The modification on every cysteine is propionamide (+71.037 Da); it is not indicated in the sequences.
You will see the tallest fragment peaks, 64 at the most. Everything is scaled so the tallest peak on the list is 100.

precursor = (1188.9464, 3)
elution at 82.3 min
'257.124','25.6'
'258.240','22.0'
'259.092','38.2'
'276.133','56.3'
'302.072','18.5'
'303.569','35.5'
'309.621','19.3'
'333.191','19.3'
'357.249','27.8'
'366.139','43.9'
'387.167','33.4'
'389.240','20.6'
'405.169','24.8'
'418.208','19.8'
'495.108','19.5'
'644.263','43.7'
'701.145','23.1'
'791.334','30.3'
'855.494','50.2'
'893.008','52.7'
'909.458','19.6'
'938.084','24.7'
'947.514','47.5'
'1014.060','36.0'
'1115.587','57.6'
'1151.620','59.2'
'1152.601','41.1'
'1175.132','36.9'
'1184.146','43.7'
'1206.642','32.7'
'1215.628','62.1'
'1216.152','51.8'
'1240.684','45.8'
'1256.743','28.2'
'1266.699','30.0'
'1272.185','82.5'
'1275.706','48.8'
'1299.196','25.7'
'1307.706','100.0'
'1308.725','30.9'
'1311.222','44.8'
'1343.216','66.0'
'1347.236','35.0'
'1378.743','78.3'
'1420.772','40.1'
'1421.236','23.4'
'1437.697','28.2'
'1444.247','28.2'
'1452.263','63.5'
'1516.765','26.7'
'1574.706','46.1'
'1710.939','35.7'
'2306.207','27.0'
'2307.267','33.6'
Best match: EEFQQFAAALQAGM(ox)EIGW(ox)LRPVIGPQYLLEK
ID confidence: doubtful, 35%
Neutral mass: 3563.817 Da
Identified fragments:
y3 389.24
y5(2+) 333.19
y8 947.51
y11 1256.74
y15(2+) 893.01
y17(2+) 1014.06
y20(2+) 1151.62
y21(2+) 1215.63
y22(2+) 1272.19
y23(2+) 1307.71
y24(2+) 1343.22
y25(2+) 1378.74
y26(2+) 1452.26
b2 259.09
y14-17 1710.94
y14-18(2+) 855.49
y21-18(2+) 1206.64
y23-64(2+) 1275.71
y23-17(2+) 1299.20
y24-64(2+) 1311.22
b5-18 644.26
b6-18 791.33
int. QQ 257.12
int. FQ 276.13
int. QFAA 418.21

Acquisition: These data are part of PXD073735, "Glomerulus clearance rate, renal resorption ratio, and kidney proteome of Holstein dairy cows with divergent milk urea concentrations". The sample was sourced from Bos taurus. The sample: strain: German Holstein; material: kidney cortex and medulla; medium: total mixed ration, 15% crude protein. Protein cleavage by trypsin. MS instrument: Q Exactive HF.